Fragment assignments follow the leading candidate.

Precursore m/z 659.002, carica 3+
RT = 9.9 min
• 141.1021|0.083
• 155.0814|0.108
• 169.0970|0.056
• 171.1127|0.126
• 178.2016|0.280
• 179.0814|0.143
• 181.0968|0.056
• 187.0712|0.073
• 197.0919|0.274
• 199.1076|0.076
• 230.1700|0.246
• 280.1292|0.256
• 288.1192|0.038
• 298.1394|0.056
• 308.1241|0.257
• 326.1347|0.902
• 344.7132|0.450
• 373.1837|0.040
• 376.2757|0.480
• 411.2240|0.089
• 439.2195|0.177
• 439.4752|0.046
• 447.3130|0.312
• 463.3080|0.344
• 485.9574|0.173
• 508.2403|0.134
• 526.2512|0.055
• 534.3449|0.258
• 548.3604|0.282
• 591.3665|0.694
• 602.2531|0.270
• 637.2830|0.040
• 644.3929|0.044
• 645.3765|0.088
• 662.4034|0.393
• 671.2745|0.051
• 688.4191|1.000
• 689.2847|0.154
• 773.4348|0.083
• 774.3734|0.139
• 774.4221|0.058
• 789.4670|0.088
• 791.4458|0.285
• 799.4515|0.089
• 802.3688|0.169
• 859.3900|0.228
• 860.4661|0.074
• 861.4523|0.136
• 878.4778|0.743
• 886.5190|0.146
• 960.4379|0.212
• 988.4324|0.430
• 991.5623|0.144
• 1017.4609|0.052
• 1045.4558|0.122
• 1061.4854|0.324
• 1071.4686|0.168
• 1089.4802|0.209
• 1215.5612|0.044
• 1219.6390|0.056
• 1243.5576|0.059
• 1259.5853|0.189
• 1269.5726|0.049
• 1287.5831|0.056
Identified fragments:
* 376.2757 = y1
* 463.3080 = y2
* 534.3449 = y3
* 591.3665 = y4
* 688.4191 = y5
* 344.7132 = y5^2
* 789.4670 = y6
* 886.5190 = y7
* 373.1837 = b3
* 602.2531 = b6
* 689.2847 = b7
* 802.3688 = b8
* 859.3900 = b9
* 988.4324 = b10
* 1089.4802 = b11
* 1287.5831 = b13
* 671.2745 = b7-H2O
* 1071.4686 = b11-H2O
* 1269.5726 = b13-H2O
* 774.3734 = a8
* 960.4379 = a10
* 1061.4854 = a11
* 1259.5853 = a13
* 155.0814 = internal-PG
* 171.1127 = internal-IG
* 181.0968 = internal-TP-H2O
* 187.0712 = internal-GE
* 199.1076 = internal-TP
* 288.1192 = internal-GET
* 230.1700 = intact tag
Candidate: TDRGGDSIGETPTPGASK(tmt)
Est. probability: 0.99
Modified residues: a TMT 6/10/11-plex tag on K18; Calculated monoisotopic mass: 1973.9857 Da; Intensity explained: 53%; Backbone bonds with an ion: 13 of 17; From protein: Splicing factor 3B subunit 1 (Sf3b1, Q99NB9); Species: Mus musculus; Precursor neutral mass: 1973.984 Da; Order taken from the database: T1-R3, G4-D6

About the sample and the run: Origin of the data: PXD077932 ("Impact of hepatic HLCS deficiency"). The sample was prepared from Mus musculus. The sample: run type: fraction series; material: liver; genotype: Hlcs floxed; time: 24 h fasted; tmt mix: eGFP-injected control and iCre-injected Hlcs liver knockout; fraction: 1. Proteins were digested with trypsin. How were the spectra acquired? On Orbitrap Fusion Lumos, using HCD.